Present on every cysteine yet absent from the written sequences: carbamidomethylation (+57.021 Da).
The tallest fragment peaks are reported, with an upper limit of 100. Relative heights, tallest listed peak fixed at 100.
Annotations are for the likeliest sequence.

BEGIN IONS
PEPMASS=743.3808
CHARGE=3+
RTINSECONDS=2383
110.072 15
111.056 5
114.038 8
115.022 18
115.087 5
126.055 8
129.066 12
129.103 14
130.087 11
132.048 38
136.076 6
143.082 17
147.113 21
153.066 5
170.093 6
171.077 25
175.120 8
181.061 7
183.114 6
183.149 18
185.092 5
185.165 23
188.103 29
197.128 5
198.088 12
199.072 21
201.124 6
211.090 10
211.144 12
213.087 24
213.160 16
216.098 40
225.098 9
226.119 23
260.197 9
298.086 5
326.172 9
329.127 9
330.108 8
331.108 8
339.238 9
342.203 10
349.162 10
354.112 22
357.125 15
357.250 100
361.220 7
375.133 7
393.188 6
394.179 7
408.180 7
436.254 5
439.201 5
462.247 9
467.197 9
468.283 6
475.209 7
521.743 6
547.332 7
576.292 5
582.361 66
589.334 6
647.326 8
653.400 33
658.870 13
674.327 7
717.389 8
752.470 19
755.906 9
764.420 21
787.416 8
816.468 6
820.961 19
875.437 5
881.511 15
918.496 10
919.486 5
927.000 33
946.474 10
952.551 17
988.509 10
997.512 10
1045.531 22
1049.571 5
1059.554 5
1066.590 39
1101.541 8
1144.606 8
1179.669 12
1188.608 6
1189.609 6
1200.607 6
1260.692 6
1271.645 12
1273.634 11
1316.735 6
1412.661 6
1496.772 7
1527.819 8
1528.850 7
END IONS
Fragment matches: {"y(1) +K": 147.11, "y(2) +L": 260.20, "y(3) +P": 357.25, "y(5) +PQ": 582.36, "y(6) +A": 653.40, "y(7) +V": 752.47, "y(8) +E": 881.51, "y(9) +A": 952.55, "y(10) +N": 1066.59, "y(11) +L": 1179.67, "y(12) +H": 1316.74, "y(12) 2+": 658.87, "y(14) +PN": 1527.82, "y(14) 2+": 764.42, "y(15) 2+ +L": 820.96, "y(17) 2+ +PD": 927.00, "b(2) +NT": 216.10, "y(1)-H2O": 129.10, "y(1)-NH3": 130.09, "y(3)-H2O": 339.24, "y(4)-NH3": 468.28, "y(10)-NH3": 1049.57, "y(14)-NH3 2+": 755.91, "y(17)-NH3 2+": 918.50, "b(2)-H2O": 198.09, "b(2)-NH3": 199.07, "a(2)": 188.10, "int LP-CO": 183.15, "int PD-CO": 185.09, "int LP": 211.14, "int PD": 213.09, "int PQ": 226.12, "int PDL": 326.17, "int PNH": 349.16, "int PQPL": 436.25, "int LPNH": 462.25, "int PNHLN": 576.29, "int PNHLNA": 647.33, "int PDLPNH": 674.33, "immonium H": 110.07}
Top candidate: NTCPDLPNHLNAEVAPQPLK
Conf.: fairly confident
Elemental formula: C96H154N28O31S
Mass error: +6.7 ppm
Share of listed intensity explained: 57%
Protein's organism: Homo sapiens
Precursor neutral mass: 2227.121 Da
Residues whose order the peaks leave open: N1-T2, P4-D5, P7-N8, P16-Q17

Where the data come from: Derived from Homo sapiens. Digestion of the proteins employed trypsin. Fragmentation technique: HCD.